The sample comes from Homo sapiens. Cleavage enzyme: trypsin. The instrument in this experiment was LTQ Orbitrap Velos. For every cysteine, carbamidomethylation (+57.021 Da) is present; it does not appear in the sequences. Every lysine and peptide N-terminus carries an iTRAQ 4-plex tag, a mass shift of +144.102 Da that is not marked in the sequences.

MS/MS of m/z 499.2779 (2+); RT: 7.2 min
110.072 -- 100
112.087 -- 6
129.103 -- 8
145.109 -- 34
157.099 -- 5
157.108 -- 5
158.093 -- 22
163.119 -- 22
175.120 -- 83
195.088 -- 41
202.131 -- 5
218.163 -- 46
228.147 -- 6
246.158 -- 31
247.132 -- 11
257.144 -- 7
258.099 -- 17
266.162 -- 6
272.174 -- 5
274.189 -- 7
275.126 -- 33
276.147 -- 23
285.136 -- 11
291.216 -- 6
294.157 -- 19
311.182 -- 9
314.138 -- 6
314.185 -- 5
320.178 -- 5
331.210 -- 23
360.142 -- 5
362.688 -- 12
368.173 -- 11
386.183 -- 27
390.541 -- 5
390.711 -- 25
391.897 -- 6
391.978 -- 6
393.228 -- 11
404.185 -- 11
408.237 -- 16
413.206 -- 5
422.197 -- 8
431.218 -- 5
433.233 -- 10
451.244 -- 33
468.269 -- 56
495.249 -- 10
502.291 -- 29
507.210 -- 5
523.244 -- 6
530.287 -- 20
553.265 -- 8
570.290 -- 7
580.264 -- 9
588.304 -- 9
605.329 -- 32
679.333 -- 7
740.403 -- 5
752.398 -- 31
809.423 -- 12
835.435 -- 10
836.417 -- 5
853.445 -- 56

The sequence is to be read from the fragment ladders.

For the precursor at m/z 499.2779 in charge state 2+, the neutral mass is 996.541 Da.

y ladder from the C-terminus, baseline water + proton = 19.018:
y1 175.120: +156.102 = R
y2 274.189: +99.069 = V
y3 331.210: +57.021 = G
y4 468.269: +137.059 = H
y5 605.329: +137.060 = H
y6 752.398: +147.069 = F
MH+ - last y ion: 245.15 = T with the terminal +144.10

From the N-terminus, the b series, with one proton (1.007) as its origin:
b1 246.158: +245.151 = T with the terminal +144.10
b2 393.228: +147.070 = F
b3 530.287: +137.059 = H

Record: peptide TFHHGVR, matched; mass 996.538 Da, calculated.

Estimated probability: 0.99
Peak assignments:
110.072 → immonium H
175.120 → y1+
468.269 → y4+
218.163 → a1+
195.088 → HG internal
145.109 → whole tag
275.126 → HH internal
451.244 → y4-NH3+
605.329 → y5+
752.398 → y6+
246.158 → b1+
502.291 → a3+
331.210 → y3+
158.093 → y1-NH3+
530.287 → b3+
294.157 → HGV internal
362.688 → b5++
285.136 → FH internal
393.228 → b2+
247.132 → HH-CO internal
588.304 → y5-NH3+
422.197 → FHH internal
129.103 → GV-CO internal
257.144 → FH-CO internal
274.189 → y2+
112.087 → immonium R-NH3
314.185 → y3-NH3+
157.099 → GV internal
431.218 → HHGV internal
157.108 → y1-H2O+